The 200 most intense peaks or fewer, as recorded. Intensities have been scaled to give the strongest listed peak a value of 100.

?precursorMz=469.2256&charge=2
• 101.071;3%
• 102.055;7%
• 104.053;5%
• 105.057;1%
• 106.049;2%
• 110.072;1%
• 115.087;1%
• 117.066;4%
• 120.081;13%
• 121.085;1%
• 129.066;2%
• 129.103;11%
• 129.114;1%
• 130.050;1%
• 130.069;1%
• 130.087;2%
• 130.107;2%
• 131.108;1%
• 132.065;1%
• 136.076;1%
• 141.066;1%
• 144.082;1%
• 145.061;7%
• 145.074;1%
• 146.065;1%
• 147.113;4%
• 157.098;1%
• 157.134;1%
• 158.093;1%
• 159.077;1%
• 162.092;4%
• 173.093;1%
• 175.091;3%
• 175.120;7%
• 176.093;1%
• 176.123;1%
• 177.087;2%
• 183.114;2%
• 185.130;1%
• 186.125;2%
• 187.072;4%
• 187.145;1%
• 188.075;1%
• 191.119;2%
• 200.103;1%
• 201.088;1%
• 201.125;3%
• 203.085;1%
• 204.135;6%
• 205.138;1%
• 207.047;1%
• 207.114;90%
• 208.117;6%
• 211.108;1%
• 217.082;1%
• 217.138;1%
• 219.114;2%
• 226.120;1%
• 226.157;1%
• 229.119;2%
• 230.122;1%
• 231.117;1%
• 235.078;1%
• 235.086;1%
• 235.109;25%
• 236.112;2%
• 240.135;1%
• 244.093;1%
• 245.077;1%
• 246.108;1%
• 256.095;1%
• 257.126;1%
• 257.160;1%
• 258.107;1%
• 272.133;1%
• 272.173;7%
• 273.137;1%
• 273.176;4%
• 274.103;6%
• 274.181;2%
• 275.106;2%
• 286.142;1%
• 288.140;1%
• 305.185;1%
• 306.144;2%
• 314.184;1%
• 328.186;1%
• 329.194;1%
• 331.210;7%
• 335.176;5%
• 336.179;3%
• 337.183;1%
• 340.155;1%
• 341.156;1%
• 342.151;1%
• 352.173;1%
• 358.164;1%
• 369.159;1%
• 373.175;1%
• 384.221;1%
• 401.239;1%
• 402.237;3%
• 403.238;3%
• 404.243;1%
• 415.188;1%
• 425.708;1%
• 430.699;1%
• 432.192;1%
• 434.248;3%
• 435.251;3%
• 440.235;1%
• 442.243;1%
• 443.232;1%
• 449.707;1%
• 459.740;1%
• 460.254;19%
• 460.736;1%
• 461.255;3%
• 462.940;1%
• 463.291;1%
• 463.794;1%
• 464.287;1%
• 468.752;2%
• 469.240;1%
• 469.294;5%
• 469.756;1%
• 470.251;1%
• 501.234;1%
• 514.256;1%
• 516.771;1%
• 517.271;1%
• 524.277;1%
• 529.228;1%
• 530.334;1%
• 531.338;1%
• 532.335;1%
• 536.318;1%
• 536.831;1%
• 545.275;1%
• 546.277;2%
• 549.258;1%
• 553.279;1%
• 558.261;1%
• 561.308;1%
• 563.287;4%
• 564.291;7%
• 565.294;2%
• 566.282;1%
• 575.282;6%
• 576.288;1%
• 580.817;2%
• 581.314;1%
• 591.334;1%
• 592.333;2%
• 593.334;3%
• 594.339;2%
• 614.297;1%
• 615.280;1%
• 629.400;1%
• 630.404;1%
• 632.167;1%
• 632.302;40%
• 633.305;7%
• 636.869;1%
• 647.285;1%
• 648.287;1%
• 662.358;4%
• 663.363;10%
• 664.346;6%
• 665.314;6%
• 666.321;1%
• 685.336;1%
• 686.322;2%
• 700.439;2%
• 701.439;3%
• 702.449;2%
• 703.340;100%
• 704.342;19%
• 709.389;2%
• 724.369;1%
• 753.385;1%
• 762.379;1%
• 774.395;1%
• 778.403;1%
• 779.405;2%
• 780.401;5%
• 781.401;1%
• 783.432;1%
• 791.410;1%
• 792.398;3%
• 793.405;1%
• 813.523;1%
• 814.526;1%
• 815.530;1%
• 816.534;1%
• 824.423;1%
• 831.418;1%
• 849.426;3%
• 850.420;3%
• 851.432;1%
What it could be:
1. SFAGDEGVR (prob. 0.99)
Precursor mass error: +7.0 ppm
Bond coverage: 7 of 8
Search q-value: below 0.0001
Protein: Ribonuclease J (rnj, Q72DQ3)
Protein positions: 184-192
Precursor neutral mass: 936.437 Da
Residues the ladder does not order: G7-V8
Peak annotations: 101.071 [int AG-CO] | 102.055 [immonium E] | 120.081 [immonium F] | 121.085 [immonium F isotope] | 129.066 [int AG] | 129.103 [int GV-CO] | 129.114 [immonium R] | 157.098 [int GV] | 158.093 [y_1-NH3] | 159.077 [int EG-CO] | 175.120 [y_1] | 176.123 [y_1 isotope] | 187.072 [int EG] | 188.075 [int EG isotope] | 191.119 [int FA-CO] | 207.114 [a_2] | 208.117 [a_2 isotope] | 217.082 [int DE-CO] | 219.114 [int FA] | 235.109 [b_2] | 236.112 [b_2 isotope] | 244.093 [int AGD] | 245.077 [int DE] | 257.160 [y_2-NH3] | 286.142 [int EGV] | 306.144 [b_3] | 314.184 [y_3-NH3] | 331.210 [y_3] | 352.173 [y_7++] | 425.708 [y_8++] | 442.243 [y_4-H2O] | 460.254 [y_4] | 461.255 [y_4 isotope] | 575.282 [y_5] | 576.288 [y_5 isotope] | 614.297 [y_6-H2O] | 615.280 [y_6-NH3] | 632.302 [y_6] | 633.305 [y_6 isotope] | 685.336 [y_7-H2O] | 703.340 [y_7] | 704.342 [y_7 isotope]
Further peaks fit a co-eluting peptide: SGEVEVMGK [z=2] - 145.061 [b_2] | 147.113 [y_1] | 204.135 [y_2] | 274.103 [b_3] | 335.176 [y_3] | 373.175 [b_4] | 434.248 [y_4] | 563.287 [y_5] | 662.358 [y_6]

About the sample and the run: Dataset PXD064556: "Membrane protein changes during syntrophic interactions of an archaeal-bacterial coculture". Organisms in this study: Nitratidesulfovibrio vulgaris str. Hildenborough and Methanococcus maripaludis S2. Digested with trypsin. Fragmentation by HCD; spectra measured on Orbitrap Exploris 480.